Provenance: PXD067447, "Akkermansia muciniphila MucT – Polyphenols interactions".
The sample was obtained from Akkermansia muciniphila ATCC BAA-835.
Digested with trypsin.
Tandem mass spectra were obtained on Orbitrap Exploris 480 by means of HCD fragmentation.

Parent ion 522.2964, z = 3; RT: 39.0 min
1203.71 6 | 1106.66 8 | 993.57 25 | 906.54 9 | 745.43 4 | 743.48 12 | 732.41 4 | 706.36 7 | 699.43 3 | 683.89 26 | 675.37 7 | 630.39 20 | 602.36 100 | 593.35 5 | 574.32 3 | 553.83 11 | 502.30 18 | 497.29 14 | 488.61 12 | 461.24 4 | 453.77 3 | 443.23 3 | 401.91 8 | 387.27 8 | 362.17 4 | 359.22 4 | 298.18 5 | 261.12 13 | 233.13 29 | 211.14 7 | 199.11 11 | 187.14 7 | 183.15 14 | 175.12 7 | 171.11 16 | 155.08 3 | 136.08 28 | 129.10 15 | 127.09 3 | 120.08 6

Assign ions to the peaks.
y1 175.12 | y3 387.27 | y4 502.30 | y5 630.39 | y6 743.48 | y7 906.54 | y7^2+ 453.77 | y8 993.57 | y8^2+ 497.29 | y9 1106.66 | y9^2+ 553.83 | y10 1203.71 | y10^2+ 602.36 | y10^3+ 401.91 | y11^2+ 683.89 | y12^2+ 732.41 | y12^3+ 488.61 | b2 199.11 | b3 362.17 | y10-H2O^2+ 593.35 | y11-NH3^2+ 675.37 | a2 171.11 | internal PL-CO 183.15 | internal PL 211.14 | internal PY-CO 233.13 | internal PY 261.12 | internal PLS 298.18 | internal YPLS 461.24 | internal PLSYL 574.32 | immonium Y 136.08

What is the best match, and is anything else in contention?
TPYPLSYLKDVIR
Est. probability: 99%
Other contenders: none close